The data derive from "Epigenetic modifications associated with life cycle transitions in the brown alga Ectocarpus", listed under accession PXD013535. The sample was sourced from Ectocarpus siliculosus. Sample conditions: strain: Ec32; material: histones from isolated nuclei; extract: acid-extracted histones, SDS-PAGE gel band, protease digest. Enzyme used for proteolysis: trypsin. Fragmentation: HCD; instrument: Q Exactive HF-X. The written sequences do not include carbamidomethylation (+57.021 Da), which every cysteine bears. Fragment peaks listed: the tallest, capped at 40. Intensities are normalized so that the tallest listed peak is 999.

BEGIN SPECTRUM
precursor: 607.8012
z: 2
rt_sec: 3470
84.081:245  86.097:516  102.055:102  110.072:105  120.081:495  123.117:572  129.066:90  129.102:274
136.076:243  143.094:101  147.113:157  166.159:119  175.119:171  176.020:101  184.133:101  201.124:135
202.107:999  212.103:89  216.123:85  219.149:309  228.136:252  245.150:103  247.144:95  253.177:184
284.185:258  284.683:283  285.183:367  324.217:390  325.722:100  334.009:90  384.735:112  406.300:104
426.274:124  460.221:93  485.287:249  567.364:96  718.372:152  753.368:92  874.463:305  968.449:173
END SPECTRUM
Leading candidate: FVSQSAWFSR (prob. 90%)
Modifications: none | Chemical formula: C57H79N15O15 | Matched intensity: 15% | Backbone bonds with an ion: 3 of 9 | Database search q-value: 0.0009 | Species: Ectocarpus siliculosus
Annotated peaks:
* 175.119 = y1
* 753.368 = y6
* 968.449 = y8
* 247.144 = b2
* 219.149 = a2
* 120.081 = F immonium